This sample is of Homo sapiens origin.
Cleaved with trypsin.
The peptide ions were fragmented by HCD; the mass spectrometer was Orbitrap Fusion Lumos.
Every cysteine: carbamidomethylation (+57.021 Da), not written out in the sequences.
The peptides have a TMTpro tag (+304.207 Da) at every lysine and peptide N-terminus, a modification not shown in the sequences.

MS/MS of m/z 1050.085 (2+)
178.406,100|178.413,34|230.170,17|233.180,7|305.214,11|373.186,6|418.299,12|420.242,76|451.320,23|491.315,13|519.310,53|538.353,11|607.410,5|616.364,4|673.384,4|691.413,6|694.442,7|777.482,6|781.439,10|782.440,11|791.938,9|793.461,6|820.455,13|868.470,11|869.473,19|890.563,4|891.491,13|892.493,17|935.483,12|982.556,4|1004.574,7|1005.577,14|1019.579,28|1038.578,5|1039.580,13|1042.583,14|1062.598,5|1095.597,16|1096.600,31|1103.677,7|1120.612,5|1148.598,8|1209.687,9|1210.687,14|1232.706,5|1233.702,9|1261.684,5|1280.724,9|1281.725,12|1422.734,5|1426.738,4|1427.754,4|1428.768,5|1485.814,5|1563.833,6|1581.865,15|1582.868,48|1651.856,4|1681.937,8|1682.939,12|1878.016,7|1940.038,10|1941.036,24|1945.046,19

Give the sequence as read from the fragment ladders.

Precursor m/z = 1050.085, charge = 2+, neutral mass = 2098.155 Da.

The y series is read from the C-terminus and starts from water plus a proton (19.018):
y1 451.320: +432.302 = K(+304.21)
y2 538.353: +87.033 = S
y 781.439: +243.086 = maybe D + Q, or E + N, or G + W; order not shown
y 868.470: +87.031 = S
y 1038.578: +170.108 = maybe A + V, or G + L/I; order not shown
y 1095.597: +57.019 = G
Intact peptide (MH+) less the final y ion: 1003.57 = residues not identified by this step

The b series goes from the N-terminus, and its starting value is a proton (1.007):
b1 420.242: +419.235 = D with the terminal +304.21
b2 519.310: +99.068 = V
b3 616.364: +97.054 = P
b4 673.384: +57.020 = G
b5 820.455: +147.071 = F
b6 891.491: +71.036 = A
b7 1004.574: +113.083 = L/I

The steps fix DVPGFALG[gap 170.108]S[gap 243.086]SK, where a mass stands for residues that they leave open. Leu and Ile weigh the same, so both are written L.

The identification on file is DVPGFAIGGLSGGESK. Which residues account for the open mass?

170.108 = GL (calculated 170.106)
243.086 = GGE (calculated 243.086)
Total: 2098.156 Da calculated, 2098.155 Da from the precursor.

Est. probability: 99%
Assigned peaks:
305.214,cleaved tag
373.186,int(PGFA)
420.242,b1
451.320,y1
491.315,a2
519.310,b2
538.353,y2
616.364,b3
673.384,b4
781.439,y5
820.455,b5
868.470,y6
891.491,b6
1004.574,b7
1038.578,y8
1095.597,y9
1563.833,y14-NH3